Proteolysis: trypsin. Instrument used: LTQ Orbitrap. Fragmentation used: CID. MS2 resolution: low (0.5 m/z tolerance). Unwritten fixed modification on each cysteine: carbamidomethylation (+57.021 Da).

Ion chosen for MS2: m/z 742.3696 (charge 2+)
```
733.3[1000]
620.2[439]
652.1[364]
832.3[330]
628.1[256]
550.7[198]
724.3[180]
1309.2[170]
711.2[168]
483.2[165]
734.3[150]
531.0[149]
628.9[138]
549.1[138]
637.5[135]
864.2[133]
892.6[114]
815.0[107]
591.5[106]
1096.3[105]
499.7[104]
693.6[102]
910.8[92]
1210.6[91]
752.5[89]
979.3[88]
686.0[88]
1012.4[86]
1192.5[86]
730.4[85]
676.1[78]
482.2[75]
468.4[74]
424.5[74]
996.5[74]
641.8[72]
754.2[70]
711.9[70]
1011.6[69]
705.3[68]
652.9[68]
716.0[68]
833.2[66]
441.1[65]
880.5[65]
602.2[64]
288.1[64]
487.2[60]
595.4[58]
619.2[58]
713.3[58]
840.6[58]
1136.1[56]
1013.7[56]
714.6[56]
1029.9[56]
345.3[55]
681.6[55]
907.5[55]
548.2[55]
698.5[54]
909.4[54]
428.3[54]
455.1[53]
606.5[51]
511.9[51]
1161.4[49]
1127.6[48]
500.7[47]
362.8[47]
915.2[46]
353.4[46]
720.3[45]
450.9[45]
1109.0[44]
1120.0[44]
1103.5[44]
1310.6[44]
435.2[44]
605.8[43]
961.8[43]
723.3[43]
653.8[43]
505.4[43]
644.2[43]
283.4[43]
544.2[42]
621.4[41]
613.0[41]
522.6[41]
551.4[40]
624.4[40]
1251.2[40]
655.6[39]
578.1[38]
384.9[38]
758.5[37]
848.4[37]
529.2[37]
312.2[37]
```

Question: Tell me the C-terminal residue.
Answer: That is arginine (R).

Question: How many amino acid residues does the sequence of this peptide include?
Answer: 14 residues long.

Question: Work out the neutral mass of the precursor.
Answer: By the relation M = (m/z − 1.00728) × 2, M is 1482.725 Da.

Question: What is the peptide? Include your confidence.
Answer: (pyro)-QVHSNAIVFGGTDR 0.99

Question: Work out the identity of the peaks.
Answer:
ion	m/z
b4	435.2
y5-H2O	487.2
b5-H2O	531.0
b5	549.1
b6-H2O	602.2
b6	620.2
y12(2+)	637.5
y6	652.1
b8	832.3
b8+i	833.2
b9	979.3